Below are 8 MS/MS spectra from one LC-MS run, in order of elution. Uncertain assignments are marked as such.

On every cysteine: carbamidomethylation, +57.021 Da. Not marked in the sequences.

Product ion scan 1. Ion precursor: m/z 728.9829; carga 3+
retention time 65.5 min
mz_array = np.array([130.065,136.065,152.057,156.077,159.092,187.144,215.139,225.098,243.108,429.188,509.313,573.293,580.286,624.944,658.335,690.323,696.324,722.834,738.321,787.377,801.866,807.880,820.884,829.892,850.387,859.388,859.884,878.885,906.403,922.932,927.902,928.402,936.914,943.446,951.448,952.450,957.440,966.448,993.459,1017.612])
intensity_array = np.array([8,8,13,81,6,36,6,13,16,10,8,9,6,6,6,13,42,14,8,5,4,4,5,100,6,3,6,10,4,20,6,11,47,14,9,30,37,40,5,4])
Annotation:
y1 156.077
immonium W 159.092
a2 187.144
b2 215.139
y2-H2O 225.098
y2 243.108
y3 429.188
y10++ 580.286
y11++ 658.335
precursor-H3PO4+++ 696.324
y6 738.321
y13++ 787.377
b15-H3PO4++ 829.892
b15++ 878.885
y8 906.403
b16-H3PO4++ 922.932
y16-H3PO4++ 936.914
b17-H3PO4++ 966.448
y17-H3PO4++ 993.459
Proposed peptide: TLDS[+79.9663]DEERPRPAPPDWSH (99%)
Monoisotopic mass: 2183.9273 Da; Peptide ends: one end was not made by the enzyme

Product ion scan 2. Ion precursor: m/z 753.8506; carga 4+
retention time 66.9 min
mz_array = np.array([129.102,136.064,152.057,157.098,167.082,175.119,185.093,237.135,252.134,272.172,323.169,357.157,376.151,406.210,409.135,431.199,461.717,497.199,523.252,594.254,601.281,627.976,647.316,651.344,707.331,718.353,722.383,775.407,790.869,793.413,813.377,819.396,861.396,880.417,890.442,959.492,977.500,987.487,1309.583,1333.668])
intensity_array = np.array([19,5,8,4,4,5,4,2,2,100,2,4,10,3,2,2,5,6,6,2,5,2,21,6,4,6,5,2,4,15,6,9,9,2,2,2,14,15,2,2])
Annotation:
int PS-CO 157.098
int PS-H2O 167.082
y1 175.119
int PS 185.093
int PGP 252.134
y2 272.172
int PGPA 323.169
int PYD 376.151
int PGPAEA 523.252
y5 647.316
y6 718.353
b8 722.383
b9-H2O 775.407
y16-H3PO4++ 790.869
b9 793.413
y7 819.396
y8 890.442
b11-H2O 959.492
b11 977.500
y9 987.487
b15 1333.668
Proposed peptide: AAKPGPAEAPSPTASPSGDAS[+79.9663]PPATAPYDPR picked at isotope +1 (75%); AAKPGPAEAPSPTASPS[+79.9663]GDASPPATAPYDPR picked at isotope +1 (10%)
Positional isomers that this scan does not fully resolve.

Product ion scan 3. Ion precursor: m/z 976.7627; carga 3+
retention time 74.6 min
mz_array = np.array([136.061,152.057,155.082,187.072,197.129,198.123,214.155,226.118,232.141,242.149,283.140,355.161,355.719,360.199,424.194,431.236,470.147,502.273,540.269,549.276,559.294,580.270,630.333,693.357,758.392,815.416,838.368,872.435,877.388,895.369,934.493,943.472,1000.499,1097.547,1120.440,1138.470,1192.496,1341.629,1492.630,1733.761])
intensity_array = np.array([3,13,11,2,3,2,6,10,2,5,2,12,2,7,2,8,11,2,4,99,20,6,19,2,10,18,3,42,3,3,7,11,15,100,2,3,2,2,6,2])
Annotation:
int PG 155.082
int EG 187.072
a2 214.155
int PGA 226.118
y2 232.141
b2 242.149
int PGAG 283.140
int PGAE 355.161
y4 360.199
y5 431.236
y6 502.273
y15++ 549.276
y7 559.294
y8 630.333
y10 758.392
y11 815.416
y12 872.435
b10 934.493
y13 943.472
y14 1000.499
y15 1097.547
b19-H3PO4 1733.761
Proposed peptide: QLPGAEGPAIS[+79.9663]DGEEGGGEPGAGGGAAGAAGAGR (90%)
Monoisotopic mass: 2927.2683 Da; Peptide ends: one end was not made by the enzyme

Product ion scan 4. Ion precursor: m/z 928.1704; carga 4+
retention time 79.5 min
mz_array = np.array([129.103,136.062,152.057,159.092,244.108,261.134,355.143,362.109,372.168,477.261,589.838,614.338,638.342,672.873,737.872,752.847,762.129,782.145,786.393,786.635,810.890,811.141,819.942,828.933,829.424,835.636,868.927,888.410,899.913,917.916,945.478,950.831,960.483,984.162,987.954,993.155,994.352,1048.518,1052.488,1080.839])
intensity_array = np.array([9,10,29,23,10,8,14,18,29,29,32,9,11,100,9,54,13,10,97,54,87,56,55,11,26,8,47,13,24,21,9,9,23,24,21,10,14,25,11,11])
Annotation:
immonium W 159.092
b2 244.108
b3-NH3 355.143
int PPS[+79.9663] 362.109
b3 372.168
y8++ 477.261
y10++ 589.838
y5 614.338
y12-H3PO4++ 672.873
y15-H3PO4++ 868.927
y15++ 917.916
Proposed peptide: WGQPPS[+79.9663]PTPVPRPPDADPNT[+79.9663]PS[+79.9663]PKPLEGRPER (50%); WGQPPSPT[+79.9663]PVPRPPDADPNT[+79.9663]PS[+79.9663]PKPLEGRPER (30%); none of these (20%)
Positional isomers that this scan does not fully resolve.

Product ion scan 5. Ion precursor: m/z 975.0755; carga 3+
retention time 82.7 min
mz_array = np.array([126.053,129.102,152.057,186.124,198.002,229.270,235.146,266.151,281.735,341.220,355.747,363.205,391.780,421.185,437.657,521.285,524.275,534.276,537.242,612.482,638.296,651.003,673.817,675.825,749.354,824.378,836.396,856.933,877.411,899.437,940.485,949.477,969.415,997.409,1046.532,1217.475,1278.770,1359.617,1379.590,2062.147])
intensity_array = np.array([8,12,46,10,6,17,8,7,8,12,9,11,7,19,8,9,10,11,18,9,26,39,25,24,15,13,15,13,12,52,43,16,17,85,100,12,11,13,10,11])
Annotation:
y1-H2O 129.102
y2-H2O 186.124
int PPA 266.151
int PPPA 363.205
y4 421.185
y5 534.276
b6 537.242
y8 749.354
y9 836.396
b10-H3PO4 899.437
y10 949.477
precursor-NH3+++ 969.415
b10 997.409
y11 1046.532
b14 1359.617
y14-H3PO4 1379.590
Proposed peptide: GGPTSHPS[+79.9663]PVPPPASS[+79.9663]PS[+79.9663]PLSGSALCGGK (75%); GGPTSHPS[+79.9663]PVPPPAS[+79.9663]S[+79.9663]PSPLSGSALCGGK (10%); GGPTSHPS[+79.9663]PVPPPAS[+79.9663]SPS[+79.9663]PLSGSALCGGK (5%)
Positional isomers that this scan does not fully resolve.

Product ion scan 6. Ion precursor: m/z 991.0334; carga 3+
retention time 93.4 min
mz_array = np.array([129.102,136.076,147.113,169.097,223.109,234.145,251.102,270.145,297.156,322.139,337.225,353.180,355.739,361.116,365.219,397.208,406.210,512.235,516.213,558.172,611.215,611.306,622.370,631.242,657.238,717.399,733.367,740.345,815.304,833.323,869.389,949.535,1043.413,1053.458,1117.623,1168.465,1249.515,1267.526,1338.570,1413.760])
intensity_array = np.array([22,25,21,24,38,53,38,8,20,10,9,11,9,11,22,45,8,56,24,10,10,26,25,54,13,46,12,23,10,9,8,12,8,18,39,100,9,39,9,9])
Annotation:
y1-H2O 129.102
immonium Y 136.076
y1 147.113
int PA 169.097
a2 223.109
y2 234.145
b2 251.102
int PAT 270.145
b3 322.139
int AEC 361.116
y3 397.208
y4 512.235
int PATMD 516.213
b5 611.215
y5 611.306
int PATMDD 631.242
y6 740.345
y7 869.389
b9 1043.413
y10-H3PO4 1168.465
y11-H3PO4 1267.526
y12-H3PO4 1338.570
Proposed peptide: SYAECYPATMDDMAVDS[+79.9663]DEEVDYSK (99%)
Monoisotopic mass: 2970.0807 Da; Peptide ends: one end was not made by the enzyme

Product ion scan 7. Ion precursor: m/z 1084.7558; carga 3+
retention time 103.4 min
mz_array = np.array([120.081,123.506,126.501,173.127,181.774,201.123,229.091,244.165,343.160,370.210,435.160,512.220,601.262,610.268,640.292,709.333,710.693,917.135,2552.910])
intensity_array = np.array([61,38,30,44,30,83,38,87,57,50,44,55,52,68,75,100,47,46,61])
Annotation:
immonium F 120.081
a2 173.127
b2 201.123
y2 244.165
int NDI 343.160
y4 512.220
b6-NH3 640.292
Proposed peptide: LSLNNDIFEANS[+79.9663]DSDQQS[+79.9663]ETKEDTS[+79.9663]PK (10%); LSLNNDIFEANSDS[+79.9663]DQQS[+79.9663]ETKEDTS[+79.9663]PK (10%); LSLNNDIFEANSDSDQQS[+79.9663]ET[+79.9663]KEDTS[+79.9663]PK (5%); LSLNNDIFEANSDSDQQS[+79.9663]ETKEDT[+79.9663]S[+79.9663]PK (5%); none of these (70%)
Positional isomers that this scan does not fully resolve.

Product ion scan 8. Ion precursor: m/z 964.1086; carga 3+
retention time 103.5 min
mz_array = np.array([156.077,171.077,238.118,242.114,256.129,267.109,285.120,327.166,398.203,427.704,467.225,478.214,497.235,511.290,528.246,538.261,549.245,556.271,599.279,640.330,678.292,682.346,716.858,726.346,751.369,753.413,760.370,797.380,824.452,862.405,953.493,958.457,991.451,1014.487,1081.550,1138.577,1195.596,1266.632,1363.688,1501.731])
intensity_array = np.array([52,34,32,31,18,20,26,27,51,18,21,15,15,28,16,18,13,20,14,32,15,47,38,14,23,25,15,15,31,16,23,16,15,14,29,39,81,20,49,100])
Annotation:
y1 156.077
b2-H2O 171.077
int APS-H2O 238.118
b3-H2O 242.114
int APS 256.129
y2-H2O 267.109
y2 285.120
int APSA 327.166
y3 398.203
b6-H2O 497.235
y4 511.290
y5 640.330
y14++ 682.346
y15-H3PO4++ 716.858
b9-H2O 726.346
y6 753.413
y16-H3PO4++ 760.370
b10-H2O 797.380
y7 824.452
y8 953.493
y10 1081.550
y11 1138.577
y12 1195.596
y13 1266.632
y14 1363.688
Proposed peptide: STAPSAAASASASAAASS[+79.9663]PAGGGAEALELLEH (65%); STAPSAAAS[+79.9663]ASASAAASSPAGGGAEALELLEH (5%); none of these (30%)
Positional isomers that this scan does not fully resolve.

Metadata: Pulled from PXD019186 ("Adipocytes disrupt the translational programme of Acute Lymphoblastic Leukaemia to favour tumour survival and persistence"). The origin of the sample is Homo sapiens. Experimental condition: strain: Nalm-6; material: leukaemia cells isolated from co-culture; health: acute lymphoblastic leukaemia; medium: RPMI 1640 with 10% FBS; extract: phosphopeptides (TiO2 enrichment). The digest was prepared with trypsin. Mass spectrometer: Q Exactive.